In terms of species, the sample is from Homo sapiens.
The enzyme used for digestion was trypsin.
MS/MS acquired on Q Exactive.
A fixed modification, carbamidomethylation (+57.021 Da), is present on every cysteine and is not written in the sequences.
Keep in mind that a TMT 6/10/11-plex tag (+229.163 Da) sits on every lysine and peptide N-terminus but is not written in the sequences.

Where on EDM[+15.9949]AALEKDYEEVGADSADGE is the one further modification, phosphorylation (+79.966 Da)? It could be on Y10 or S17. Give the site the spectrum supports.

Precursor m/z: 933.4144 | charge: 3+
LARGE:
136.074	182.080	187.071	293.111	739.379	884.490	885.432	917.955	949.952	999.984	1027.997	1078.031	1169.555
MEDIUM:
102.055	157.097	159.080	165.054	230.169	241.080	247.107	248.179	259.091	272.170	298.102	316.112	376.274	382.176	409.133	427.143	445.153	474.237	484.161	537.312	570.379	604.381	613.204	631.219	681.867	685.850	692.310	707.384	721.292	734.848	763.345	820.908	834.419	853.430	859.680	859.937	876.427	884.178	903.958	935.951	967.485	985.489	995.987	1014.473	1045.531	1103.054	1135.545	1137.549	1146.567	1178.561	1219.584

The evidence from b11²⁺ at 885.432, b12²⁺ at 949.952 and b14²⁺ at 1027.997 fits S17 and not Y10. The modification is assigned to S17: EDM[+15.9949]AALEKDYEEVGADS[+79.9663]ADGE.

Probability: 99%
Peak labels:
| m/z | ion |
|---|---|
| 102.055 | imm E |
| 136.074 | imm Y |
| 187.071 | y2-H2O |
| 230.169 | tag ion |
| 474.237 | b2 |
| 681.867 | b8²⁺ |
| 692.310 | b4 |
| 739.379 | b9²⁺ |
| 763.345 | b5 |
| 820.908 | b10²⁺ |
| 876.427 | b6 |
| 885.432 | b11²⁺ |
| 949.952 | b12²⁺ |
| 1027.997 | b14²⁺ |